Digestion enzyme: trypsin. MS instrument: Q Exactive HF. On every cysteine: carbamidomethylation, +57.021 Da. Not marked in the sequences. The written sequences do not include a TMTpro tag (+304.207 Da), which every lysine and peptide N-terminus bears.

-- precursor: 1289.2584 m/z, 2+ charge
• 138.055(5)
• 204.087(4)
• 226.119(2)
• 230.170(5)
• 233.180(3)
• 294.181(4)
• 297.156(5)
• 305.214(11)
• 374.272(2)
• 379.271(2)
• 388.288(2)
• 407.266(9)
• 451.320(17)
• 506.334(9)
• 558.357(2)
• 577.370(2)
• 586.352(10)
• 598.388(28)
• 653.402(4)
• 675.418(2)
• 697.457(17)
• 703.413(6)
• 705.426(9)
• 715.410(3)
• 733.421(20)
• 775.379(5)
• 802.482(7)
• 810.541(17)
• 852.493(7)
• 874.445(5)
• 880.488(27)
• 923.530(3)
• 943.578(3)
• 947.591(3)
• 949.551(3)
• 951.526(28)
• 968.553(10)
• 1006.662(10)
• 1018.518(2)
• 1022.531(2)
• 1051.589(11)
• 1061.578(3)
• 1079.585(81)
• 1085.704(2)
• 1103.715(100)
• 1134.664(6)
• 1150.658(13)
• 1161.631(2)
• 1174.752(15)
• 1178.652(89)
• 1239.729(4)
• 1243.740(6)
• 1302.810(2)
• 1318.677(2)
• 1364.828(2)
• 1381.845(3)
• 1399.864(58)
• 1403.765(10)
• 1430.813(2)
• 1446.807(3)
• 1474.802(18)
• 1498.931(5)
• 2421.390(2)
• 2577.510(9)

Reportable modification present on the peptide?
No, none.

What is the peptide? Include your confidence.
* PPSFFAQVPQAPPVLVFK (very high, 99%)

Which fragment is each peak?
1103.715 is y7 | 1178.652 is b8 | 1079.585 is b7 | 1399.864 is y10 | 598.388 is y2 | 951.526 is b6 | 880.488 is b5 | 733.421 is b4 | 1474.802 is b11 | 697.457 is y3 | 451.320 is y1 | 810.541 is y4 | 1174.752 is y8 | 1150.658 is a8 | 305.214 is intact tag | 1051.589 is a7 | 1006.662 is y6 | 1403.765 is b10 | 586.352 is b3 | 506.334 is internal PPVLV | 2577.510 is precursor | 705.426 is a4 | 407.266 is internal PPVL | 852.493 is a5 | 1498.931 is y11 | 297.156 is internal PQA | 294.181 is internal PPV | 653.402 is internal PPVLVF | 715.410 is b4-H2O | 923.530 is a6 | 1446.807 is a11 | 1061.578 is b7-H2O | 374.272 is a1 | 1161.631 is b8-NH3 | 226.119 is internal PQ | 1302.810 is y9 | 558.357 is a3

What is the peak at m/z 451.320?
The ion at m/z 451.320 is y1, corresponding to the last residue (K), charge 1+.